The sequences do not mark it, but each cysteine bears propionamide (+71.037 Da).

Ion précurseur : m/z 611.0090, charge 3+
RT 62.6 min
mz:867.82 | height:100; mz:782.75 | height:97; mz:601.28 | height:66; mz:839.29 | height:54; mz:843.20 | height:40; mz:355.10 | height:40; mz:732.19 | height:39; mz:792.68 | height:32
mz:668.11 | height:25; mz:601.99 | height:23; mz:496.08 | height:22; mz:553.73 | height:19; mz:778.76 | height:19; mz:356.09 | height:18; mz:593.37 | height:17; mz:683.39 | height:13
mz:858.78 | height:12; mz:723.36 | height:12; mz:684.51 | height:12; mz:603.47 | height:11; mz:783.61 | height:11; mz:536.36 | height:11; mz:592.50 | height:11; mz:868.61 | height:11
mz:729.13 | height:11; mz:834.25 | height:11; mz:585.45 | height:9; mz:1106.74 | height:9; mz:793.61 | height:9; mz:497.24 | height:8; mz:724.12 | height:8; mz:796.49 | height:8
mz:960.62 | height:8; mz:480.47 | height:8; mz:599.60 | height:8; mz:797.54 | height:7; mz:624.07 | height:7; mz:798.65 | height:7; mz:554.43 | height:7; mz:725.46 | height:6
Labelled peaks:
- 585.45: y5
- 480.47: y8++
- 1106.74: y9
- 553.73: y9++
- 603.47: y10++
- 668.11: y11++
- 732.19: y12++
- 782.75: y13++
- 839.29: y14++
- 867.82: y15++
- 725.46: b7
- 624.07: b11++
- 729.13: b13++
- 778.76: b14++
- 843.20: b15++
Proposed peptide: PGLTQEVFAFRPLVEK 0.99
Formula: C86H135N21O23
Monoisotopic mass: 1830.0040 Da
Mass error: +0.7 ppm
Intensity explained: 54%
Backbone bonds with an ion: 12 of 15

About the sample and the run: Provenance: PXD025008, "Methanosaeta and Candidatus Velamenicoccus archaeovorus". The peptides result from digestion with trypsin. Note that the data were acquired on LTQ Orbitrap Velos with CID fragmentation. Fragments were measured at unit resolution, so match them within 0.5 m/z.